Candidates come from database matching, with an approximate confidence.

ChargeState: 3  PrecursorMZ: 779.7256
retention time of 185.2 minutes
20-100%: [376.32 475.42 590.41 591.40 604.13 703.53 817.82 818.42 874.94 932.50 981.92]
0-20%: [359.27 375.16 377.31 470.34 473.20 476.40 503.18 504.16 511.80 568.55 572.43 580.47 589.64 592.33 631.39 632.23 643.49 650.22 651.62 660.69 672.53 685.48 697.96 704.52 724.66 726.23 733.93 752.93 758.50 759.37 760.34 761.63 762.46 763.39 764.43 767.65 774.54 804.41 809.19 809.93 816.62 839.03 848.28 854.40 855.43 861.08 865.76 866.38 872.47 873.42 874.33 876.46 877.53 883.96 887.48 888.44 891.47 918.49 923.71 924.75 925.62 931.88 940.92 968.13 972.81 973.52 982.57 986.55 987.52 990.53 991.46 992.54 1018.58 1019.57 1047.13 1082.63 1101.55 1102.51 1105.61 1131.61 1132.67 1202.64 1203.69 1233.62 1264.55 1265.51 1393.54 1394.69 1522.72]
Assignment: DQMQQQLNDYEQLLDVK(tmt)
P(correct): 99%
Mass error: +1.2 ppm | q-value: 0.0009 | Measured neutral mass: 2336.155 Da | Residues the ladder does not order: D1-M3
Peak identities:
y1-NH3: 359.27
b3: 375.16
y1: 376.32
y1 M+1: 377.31
y2: 475.42
y2 M+1: 476.40
b4: 503.18
b4 M+1: 504.16
y3-H2O: 572.43
y3: 590.41
y3 M+1: 591.40
b5: 631.39
b5 M+1: 632.23
y4-H2O: 685.48
y4: 703.53
y4 M+1: 704.52
b6: 759.37
b6 M+1: 760.34
b12 2+: 761.63
y5: 816.62
b13 2+: 817.82
b7: 872.47
b7 M+1: 873.42
b14 2+: 874.33
b16 2+ or y14 2+: 981.92
b8: 986.55
b9: 1101.55
b9 M+1: 1102.51
b10: 1264.55
b11: 1393.54

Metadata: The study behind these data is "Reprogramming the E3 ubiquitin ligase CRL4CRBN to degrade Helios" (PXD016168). Species of origin: Homo sapiens. Conditions of this sample: run type: fraction series; strain: Jurkat; material: cells; health: T-cell acute lymphoblastic leukemia cell line; time: 4 hours; tmt channels: vehicle (DMSO) x3, ALV1 1 µM, ALV2 1 µM; fraction: 24. Protein digestion was performed with trypsin. Setup: Orbitrap Fusion Lumos, CID. Expect fragment mass errors of up to 0.5 m/z.